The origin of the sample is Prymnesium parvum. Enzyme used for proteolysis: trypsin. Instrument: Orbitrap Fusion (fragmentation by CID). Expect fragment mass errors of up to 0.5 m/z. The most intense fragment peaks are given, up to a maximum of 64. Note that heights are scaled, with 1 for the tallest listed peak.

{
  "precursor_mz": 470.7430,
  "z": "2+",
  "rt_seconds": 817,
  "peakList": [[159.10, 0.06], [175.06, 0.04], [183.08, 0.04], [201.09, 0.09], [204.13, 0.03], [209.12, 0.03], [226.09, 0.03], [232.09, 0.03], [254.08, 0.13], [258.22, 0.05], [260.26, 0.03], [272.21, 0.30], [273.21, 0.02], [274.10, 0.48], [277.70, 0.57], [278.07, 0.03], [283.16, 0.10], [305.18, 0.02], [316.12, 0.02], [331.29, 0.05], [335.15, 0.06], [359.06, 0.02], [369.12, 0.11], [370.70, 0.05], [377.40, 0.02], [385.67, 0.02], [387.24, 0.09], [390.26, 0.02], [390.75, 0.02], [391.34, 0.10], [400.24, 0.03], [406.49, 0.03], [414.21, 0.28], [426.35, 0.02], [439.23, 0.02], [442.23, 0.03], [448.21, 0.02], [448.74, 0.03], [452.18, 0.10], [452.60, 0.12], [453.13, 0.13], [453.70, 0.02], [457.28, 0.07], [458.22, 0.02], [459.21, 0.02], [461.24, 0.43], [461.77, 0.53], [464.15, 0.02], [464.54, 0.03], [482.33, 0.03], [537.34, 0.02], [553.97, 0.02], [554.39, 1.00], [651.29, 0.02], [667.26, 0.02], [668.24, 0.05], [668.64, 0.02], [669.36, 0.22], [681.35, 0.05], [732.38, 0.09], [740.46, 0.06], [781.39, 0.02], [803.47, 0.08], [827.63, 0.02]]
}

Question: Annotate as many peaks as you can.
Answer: {"175.06": "y1", "400.24": "y3", "457.28": "y4", "554.39": "y5", "277.70": "y5^2", "740.46": "y7", "370.70": "y7^2", "414.21": "y8^2", "201.09": "b2", "387.24": "b4", "537.34": "y5-NH3", "183.08": "b2-H2O", "254.08": "b3-H2O", "369.12": "b4-H2O", "272.21": "b3 or y2", "669.36": "y6 or b7", "461.77": "prec-H2O^2", "458.22": "y4 iso1"}

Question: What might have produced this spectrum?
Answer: {"[+42.0106]-ASADPGKPR": "99%"}

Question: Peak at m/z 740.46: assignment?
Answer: The identity of the m/z 740.46 peak is y7: the last 7 residues (ADPGKPR), charge 1+.

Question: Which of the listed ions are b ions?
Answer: b2 and b4.